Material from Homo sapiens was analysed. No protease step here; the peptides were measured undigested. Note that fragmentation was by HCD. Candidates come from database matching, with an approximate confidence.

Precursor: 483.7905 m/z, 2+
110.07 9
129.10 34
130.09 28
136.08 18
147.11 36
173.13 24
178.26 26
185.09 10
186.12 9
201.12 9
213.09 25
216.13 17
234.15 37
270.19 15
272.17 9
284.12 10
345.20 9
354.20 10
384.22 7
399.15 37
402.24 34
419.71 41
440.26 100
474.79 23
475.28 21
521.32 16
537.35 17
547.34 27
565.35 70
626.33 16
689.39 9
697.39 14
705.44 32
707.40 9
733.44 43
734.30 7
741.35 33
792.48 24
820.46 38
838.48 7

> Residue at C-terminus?
Lysine (K)

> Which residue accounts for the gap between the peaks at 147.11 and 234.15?
The separation is 87.04, consistent with serine (S) at residue mass 87.03.

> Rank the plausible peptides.
RLPPTPASK (confidence 99%)

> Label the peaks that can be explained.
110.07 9 ?
129.10 34 y1-H2O+
130.09 28 y1-NH3+
136.08 18 ?
147.11 36 y1+
173.13 24 ?
178.26 26 ?
185.09 10 ?
186.12 9 ?
201.12 9 ?
213.09 25 ?
216.13 17 y2-H2O+
234.15 37 y2+
270.19 15 b2+
272.17 9 ?
284.12 10 ?
345.20 9 ?
354.20 10 ?
384.22 7 y4-H2O+
399.15 37 ?
402.24 34 y4+
419.71 41 ?
440.26 100 ?
474.79 23 prec-H2O++
475.28 21 prec-NH3++
521.32 16 ?
537.35 17 a5+
547.34 27 b5-H2O+
565.35 70 b5+
626.33 16 ?
689.39 9 ?
697.39 14 y7+
705.44 32 a7+
707.40 9 ?
733.44 43 b7+
734.30 7 ?
741.35 33 ?
792.48 24 ?
820.46 38 b8+
838.48 7 ?

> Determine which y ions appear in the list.
y1, y2, y4 and y7.

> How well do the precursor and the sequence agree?
Expected m/z 483.7902; deviation +0.7 ppm.